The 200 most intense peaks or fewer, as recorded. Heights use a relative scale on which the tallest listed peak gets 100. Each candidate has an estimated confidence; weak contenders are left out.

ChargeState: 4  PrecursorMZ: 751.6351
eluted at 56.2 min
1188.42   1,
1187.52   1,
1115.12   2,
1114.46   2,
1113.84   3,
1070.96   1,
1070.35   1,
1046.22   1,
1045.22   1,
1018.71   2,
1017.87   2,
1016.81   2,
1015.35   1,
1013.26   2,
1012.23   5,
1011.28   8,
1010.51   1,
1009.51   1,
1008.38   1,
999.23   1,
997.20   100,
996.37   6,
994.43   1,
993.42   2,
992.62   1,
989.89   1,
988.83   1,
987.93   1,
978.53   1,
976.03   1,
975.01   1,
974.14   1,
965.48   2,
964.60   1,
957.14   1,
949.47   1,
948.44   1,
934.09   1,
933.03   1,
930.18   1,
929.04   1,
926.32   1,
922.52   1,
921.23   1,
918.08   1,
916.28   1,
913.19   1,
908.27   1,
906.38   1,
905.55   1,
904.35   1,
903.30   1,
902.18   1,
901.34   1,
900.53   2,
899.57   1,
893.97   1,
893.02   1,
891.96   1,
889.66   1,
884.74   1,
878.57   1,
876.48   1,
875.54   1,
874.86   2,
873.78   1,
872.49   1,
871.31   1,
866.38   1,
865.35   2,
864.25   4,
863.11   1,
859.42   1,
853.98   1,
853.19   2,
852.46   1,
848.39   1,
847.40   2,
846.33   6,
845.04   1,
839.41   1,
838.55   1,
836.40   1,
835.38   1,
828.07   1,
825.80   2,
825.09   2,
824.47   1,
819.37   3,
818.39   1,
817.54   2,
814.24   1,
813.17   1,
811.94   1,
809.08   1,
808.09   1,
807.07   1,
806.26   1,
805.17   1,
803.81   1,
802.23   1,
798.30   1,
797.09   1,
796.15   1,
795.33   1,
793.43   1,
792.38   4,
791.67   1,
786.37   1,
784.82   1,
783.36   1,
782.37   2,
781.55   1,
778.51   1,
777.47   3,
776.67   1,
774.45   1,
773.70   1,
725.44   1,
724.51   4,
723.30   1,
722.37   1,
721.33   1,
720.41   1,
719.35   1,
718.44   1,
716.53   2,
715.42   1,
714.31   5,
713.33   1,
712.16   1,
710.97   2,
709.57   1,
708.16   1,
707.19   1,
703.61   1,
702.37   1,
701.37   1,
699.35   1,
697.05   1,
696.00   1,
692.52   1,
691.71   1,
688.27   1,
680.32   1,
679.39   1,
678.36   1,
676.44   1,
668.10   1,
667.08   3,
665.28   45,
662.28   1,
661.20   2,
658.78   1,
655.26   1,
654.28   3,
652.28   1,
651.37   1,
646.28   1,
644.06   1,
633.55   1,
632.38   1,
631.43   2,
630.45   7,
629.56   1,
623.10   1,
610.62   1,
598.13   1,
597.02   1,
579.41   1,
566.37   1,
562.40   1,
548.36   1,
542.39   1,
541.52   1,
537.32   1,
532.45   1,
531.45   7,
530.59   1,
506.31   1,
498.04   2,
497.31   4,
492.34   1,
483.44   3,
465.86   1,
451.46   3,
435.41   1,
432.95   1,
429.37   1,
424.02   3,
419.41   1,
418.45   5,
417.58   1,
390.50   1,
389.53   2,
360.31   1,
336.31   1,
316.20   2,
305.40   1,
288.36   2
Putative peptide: [iTRAQ8plex]-IIVM[Oxidation]SFPM[Oxidation]DSVDIGFRNQVDDIR (prob. 0.99)
Mass error: -1.2 ppm; Share of listed intensity explained: 46%; Precursor neutral mass: 3002.511 Da; Stretches of unproven order: S5-F6, P7-D9, S10-V11, I13-D21, I22-R23
Ion assignments:
- y17(2+), 997.20
- y17(3+), 665.28
- b3, 630.45
- b2, 531.45
- b1, 418.45
- y12(2+), 724.51
- b4, 777.47
- y11(2+), 667.08
- y14(2+), 817.54
- y2, 288.36
- b3+i, 631.43
- b2+i, 532.45
- b4+i, 778.51
- b1+i, 419.41

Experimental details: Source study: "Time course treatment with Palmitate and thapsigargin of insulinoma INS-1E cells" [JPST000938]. The sample was obtained from Rattus rattus. Sample details: material: INS-1E insulinoma cells; strain: INS-1E. Digested with trypsin. Fragmentation: CID; instrument: LTQ Orbitrap Velos. Fragment tolerance: 0.5 m/z.